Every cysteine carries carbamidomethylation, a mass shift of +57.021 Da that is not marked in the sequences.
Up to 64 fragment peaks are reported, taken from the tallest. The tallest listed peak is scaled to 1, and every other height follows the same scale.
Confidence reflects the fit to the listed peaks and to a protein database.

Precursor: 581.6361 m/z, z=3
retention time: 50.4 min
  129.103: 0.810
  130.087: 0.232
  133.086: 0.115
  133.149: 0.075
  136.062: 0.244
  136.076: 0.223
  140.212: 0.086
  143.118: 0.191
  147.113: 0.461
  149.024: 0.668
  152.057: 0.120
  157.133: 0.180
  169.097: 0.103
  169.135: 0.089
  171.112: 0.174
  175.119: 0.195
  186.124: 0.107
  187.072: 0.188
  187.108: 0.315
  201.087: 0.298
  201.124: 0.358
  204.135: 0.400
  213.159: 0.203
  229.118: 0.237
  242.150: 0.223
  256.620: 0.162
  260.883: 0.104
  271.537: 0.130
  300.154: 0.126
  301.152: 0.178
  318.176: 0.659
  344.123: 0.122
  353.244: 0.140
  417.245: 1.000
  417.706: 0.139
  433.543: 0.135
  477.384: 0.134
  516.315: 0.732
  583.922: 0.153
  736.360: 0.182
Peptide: LDAEVSVDGNNLVVNGK - fairly confident
Modifications: none
Formula: C73H123N21O28
Intensity explained: 61%
Bond coverage: 7 of 16
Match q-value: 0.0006
Observed mass: 1741.886 Da
Order taken from the database: L1-D2, E4-L12
Marked peaks: 417.25 (y4); 129.10 (y1-H2O); 516.32 (y5); 318.18 (y3); 147.11 (y1); 204.14 (y2); 201.12 (a2); 187.11 (y2-NH3); 201.09 (int. AE); 229.12 (b2); 130.09 (y1-NH3); 213.16 (int. LV); 187.07 (int. DA); 301.15 (y3-NH3); 300.15 (b3); 186.12 (y2-H2O)

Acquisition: Recorded for this sample: organism: Bacillus sp. Digested with trypsin.